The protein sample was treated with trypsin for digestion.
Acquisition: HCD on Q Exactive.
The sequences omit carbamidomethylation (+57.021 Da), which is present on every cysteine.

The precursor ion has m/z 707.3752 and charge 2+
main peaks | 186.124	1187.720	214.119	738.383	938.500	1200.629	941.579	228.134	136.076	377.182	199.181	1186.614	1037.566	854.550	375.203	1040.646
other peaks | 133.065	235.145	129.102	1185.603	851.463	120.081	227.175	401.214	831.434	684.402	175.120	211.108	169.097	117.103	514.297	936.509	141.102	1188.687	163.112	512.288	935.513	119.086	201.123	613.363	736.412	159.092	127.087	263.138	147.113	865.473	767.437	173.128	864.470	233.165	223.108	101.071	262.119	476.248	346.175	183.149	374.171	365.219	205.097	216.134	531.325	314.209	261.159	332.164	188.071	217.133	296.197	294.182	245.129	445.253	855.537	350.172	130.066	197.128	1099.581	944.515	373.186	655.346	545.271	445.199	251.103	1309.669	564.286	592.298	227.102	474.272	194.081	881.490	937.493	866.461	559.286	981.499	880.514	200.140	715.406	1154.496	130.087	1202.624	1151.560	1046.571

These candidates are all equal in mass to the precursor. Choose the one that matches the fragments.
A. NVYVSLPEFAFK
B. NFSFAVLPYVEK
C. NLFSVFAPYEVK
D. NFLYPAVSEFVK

A: NVYVSLPEFAFK.

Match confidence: very high
Annotated peaks: 147.113: y1, 294.182: y2, 365.219: y3, 512.288: y4, 738.383: y6, 851.463: y7, 938.500: y8, 1037.566: y9, 1200.629: y10, 214.119: b2, 377.182: b3, 476.248: b4, 129.102: y1-18, 130.087: y1-17, 545.271: b5-18, 186.124: a2, 332.164: int. YVS-18, 350.172: int. YVS, 374.171: int. PEF, 120.081: F immonium, 136.076: Y immonium
Apparently also in the isolation window: VQFVSPLIVVTGR, charge 2, m/z 707.93; its peaks: 175.120: y1, 228.134: b2, 375.203: b3, 474.272: b4, 531.325: y5, 854.550: y8, 941.579: y9, 1040.646: y10, 1187.720: y11